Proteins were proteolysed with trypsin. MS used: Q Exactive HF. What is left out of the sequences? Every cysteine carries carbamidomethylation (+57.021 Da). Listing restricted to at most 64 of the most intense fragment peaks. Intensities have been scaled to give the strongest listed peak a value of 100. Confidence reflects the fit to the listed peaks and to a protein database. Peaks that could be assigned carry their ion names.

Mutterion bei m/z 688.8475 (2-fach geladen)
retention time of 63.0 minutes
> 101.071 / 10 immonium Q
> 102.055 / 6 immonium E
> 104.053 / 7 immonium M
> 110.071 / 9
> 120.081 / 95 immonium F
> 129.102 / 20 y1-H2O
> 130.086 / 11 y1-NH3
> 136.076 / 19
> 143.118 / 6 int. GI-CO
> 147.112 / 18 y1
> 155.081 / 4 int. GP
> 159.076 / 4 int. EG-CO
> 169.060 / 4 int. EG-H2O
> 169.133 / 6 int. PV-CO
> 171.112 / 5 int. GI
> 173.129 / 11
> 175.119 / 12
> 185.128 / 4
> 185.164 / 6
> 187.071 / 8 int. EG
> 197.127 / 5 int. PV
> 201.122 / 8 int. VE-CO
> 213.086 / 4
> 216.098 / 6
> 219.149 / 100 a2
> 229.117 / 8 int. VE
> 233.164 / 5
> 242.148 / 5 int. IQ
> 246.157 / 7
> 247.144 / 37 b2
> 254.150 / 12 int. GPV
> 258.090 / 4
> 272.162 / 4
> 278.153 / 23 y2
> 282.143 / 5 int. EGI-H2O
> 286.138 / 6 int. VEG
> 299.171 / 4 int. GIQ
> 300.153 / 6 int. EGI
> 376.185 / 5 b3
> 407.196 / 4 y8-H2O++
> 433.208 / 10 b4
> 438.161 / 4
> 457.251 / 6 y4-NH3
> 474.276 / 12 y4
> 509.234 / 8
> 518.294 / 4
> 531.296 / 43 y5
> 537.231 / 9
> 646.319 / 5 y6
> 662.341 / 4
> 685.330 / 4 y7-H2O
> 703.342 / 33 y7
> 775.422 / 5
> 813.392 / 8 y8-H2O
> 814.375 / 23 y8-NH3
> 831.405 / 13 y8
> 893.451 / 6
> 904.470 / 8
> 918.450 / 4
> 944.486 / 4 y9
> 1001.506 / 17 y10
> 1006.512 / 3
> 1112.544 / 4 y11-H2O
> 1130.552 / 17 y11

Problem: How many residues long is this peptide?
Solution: Residue count: 13.

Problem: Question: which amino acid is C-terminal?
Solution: K = lysine.

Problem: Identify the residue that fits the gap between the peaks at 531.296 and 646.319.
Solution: The residue mass of aspartate (D) is 115.027, which matches the gap of 115.023.

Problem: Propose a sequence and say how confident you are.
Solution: FVEGIQGDGPVMK (99%)